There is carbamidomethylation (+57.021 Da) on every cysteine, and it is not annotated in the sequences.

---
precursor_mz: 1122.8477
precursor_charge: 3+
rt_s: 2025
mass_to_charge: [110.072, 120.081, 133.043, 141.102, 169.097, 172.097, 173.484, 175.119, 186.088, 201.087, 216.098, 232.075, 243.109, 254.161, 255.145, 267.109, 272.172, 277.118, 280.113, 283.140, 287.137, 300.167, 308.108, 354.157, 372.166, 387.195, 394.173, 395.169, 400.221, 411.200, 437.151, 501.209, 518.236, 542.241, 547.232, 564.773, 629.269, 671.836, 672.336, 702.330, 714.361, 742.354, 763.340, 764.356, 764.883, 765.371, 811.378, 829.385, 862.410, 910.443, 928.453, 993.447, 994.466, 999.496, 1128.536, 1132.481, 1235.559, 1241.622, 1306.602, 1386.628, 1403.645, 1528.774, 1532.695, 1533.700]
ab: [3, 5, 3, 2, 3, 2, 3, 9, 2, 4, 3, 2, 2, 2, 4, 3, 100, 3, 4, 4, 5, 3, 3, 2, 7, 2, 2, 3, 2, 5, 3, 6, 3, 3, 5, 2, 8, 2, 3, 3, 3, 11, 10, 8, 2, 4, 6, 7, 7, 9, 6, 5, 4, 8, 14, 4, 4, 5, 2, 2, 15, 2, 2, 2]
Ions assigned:
| m/z | ion |
|---|---|
| 175.119 | y1 |
| 272.172 | y2 |
| 387.195 | y3 |
| 547.232 | y4 |
| 993.447 | y7 |
| 1235.559 | y9 |
| 1306.602 | y10 |
| 1403.645 | y11 |
| 702.330 | y11 2+ |
| 1532.695 | y12 |
| 372.166 | b3 |
| 501.209 | b4 |
| 629.269 | b5 |
| 742.354 | b6 |
| 829.385 | b7 |
| 928.453 | b8 |
| 999.496 | b9 |
| 1128.536 | b10 |
| 564.773 | b10 2+ |
| 1241.622 | b11 |
| 671.836 | b12 2+ |
| 254.161 | y2-H2O |
| 255.145 | y2-NH3 |
| 1386.628 | y11-NH3 |
| 354.157 | b3-H2O |
| 811.378 | b7-H2O |
| 910.443 | b8-H2O |
| 714.361 | a6 |
| 141.102 | internal-PA-CO |
| 169.097 | internal-PA |
| 186.088 | internal-NA |
| 201.087 | internal-AE |
| 216.098 | internal-TN |
| 232.075 | internal-AC |
| 243.109 | internal-NQ |
| 267.109 | internal-HE |
| 277.118 | internal-FE |
| 280.113 | internal-CF-CO |
| 283.140 | internal-PAN |
| 287.137 | internal-TNA |
| 308.108 | internal-CF |
| 395.169 | internal-HEQ |
| 400.221 | internal-ITNA |
| 411.200 | internal-PANQ |
| 437.151 | internal-CFE |
| 110.072 | imm. H |
| 120.081 | imm. F |
| 133.043 | imm. C(cam) |
| 1533.700 | y12 M+1 |
Top candidate: AYHEQLSVAEITNACFEPANQM[+15.9949]VK[+72.0211]CDPR (confidence 0.90)
Chemical formula: C142H220N40O49S3; Calculated mass: 3365.5115 Da; Error: +2.9 ppm; Share of listed intensity explained: 84%; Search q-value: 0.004; Residues the ladder does not order: A1-H3, N13-F16, N20-Q21, M22-K24

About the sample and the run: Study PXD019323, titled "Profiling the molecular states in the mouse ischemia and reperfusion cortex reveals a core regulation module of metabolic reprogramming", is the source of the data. The sample was obtained from Mus musculus. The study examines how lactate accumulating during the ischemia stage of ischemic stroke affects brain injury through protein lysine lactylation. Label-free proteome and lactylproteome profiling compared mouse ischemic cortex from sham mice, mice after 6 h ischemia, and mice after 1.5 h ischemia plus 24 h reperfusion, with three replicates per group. Proteins were proteolysed with trypsin. Data were collected with HCD fragmentation on Q Exactive Plus.